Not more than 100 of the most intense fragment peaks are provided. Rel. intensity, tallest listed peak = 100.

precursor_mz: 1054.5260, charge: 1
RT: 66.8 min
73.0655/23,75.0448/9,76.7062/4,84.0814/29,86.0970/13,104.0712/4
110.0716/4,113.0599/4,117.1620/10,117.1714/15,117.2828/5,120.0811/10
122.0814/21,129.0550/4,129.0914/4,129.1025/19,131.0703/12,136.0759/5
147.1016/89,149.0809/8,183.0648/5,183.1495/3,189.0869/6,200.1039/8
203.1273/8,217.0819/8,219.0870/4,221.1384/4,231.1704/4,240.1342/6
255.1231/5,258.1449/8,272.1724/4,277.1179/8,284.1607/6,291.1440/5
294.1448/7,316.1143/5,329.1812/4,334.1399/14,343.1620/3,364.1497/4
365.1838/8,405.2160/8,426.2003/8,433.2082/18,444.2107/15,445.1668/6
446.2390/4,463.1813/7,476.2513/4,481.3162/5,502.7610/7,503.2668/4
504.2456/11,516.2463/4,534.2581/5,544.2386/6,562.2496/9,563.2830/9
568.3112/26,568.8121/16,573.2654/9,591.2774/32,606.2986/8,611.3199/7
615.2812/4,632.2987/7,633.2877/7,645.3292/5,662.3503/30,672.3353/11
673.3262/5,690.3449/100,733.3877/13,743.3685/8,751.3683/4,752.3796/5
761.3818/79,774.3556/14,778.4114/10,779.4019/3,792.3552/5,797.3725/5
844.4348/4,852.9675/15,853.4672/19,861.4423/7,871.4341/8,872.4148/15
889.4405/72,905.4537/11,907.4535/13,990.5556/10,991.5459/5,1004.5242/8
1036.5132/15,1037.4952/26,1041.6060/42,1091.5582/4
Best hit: KEGEFVAQF
Est. probability: 99%
Modifications: none; Formula: C49H71N11O15; Monoisotopic mass: 1053.5131 Da; Error: +5.3 ppm; Matched intensity: 46%; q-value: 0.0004; Protein: Proliferation-associated protein 2G4 (PA2G4, Q9UQ80); Species: Homo sapiens; Stretches of unproven order: K1-E2, G3-E4
Peak identities:
ion	m/z
y2	294.1448
y3	365.1838
y5	611.3199
b2	258.1449
b4	444.2107
b5	591.2774
b6	690.3449
b7	761.3818
b8	889.4405
y4-18	446.2390
b4-18	426.2003
b5-18	573.2654
b6-18	672.3353
b7-18	743.3685
b8-18	871.4341
b8-17	872.4148
a5	563.2830
a6	662.3503
a7	733.3877
a8	861.4423
precursor-18	1036.5132
precursor-17	1037.4952
internal EGE	316.1143
internal GEF	334.1399
internal GEFV	433.2082
internal EGEF	463.1813
Imm-K-17	84.0814
Imm-F	120.0811

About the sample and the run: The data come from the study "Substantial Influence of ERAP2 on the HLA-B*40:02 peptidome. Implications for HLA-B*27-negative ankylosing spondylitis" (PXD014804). The sample was sourced from Homo sapiens. The sample: strain: HMy2.C1R transfected with HLA-B*40:02; material: B lymphoblastoid cells; extract: HLA class I-bound peptides (W6/32 immunoaffinity, acid elution). Take into account that no protease digestion was applied to these peptides. Recorded with HCD fragmentation (instrument: Q Exactive).